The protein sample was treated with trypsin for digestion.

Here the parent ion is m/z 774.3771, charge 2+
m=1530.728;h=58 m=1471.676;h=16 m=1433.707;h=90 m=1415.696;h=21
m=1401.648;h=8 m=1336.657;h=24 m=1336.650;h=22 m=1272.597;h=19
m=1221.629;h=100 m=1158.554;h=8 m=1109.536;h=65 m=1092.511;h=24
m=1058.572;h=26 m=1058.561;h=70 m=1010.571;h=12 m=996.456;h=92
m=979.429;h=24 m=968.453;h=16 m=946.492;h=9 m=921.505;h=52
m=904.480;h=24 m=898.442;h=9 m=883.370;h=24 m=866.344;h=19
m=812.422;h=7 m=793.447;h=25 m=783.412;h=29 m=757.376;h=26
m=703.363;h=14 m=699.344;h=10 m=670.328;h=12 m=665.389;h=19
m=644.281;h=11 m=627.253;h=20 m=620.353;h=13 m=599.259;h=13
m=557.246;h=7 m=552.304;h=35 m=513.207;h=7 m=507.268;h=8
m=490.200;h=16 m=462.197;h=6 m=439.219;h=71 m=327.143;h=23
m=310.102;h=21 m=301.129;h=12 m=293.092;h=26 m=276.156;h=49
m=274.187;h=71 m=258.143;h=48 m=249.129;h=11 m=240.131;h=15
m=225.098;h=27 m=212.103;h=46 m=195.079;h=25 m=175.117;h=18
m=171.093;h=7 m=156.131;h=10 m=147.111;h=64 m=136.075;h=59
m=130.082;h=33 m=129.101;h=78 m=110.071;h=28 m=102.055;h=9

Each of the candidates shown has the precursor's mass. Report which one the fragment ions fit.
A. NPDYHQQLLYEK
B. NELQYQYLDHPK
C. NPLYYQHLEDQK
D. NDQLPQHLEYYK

Option A.

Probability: 0.99
What each peak is:
102.055	immonium E
110.071	immonium H
136.075	immonium Y
147.111	y1+
195.079	b2-NH3+
212.103	b2+
258.143	y2-H2O+
276.156	y2+
301.129	YH internal
310.102	b3-NH3+
439.219	y3+
462.197	a4+
490.200	b4+
507.268	HQQL internal
513.207	PDYH internal
552.304	y4+
557.246	YHQQ internal
599.259	a5+
627.253	b5+
665.389	y5+
793.447	y6+
866.344	b7-NH3+
883.370	b7+
904.480	y7-NH3+
921.505	y7+
968.453	a8+
979.429	b8-NH3+
996.456	b8+
1058.561	y8+
1092.511	b9-NH3+
1109.536	b9+
1221.629	y9+
1272.597	b10+
1336.650	y10+
1401.648	b11+
1415.696	y11-H2O+
1433.707	y11+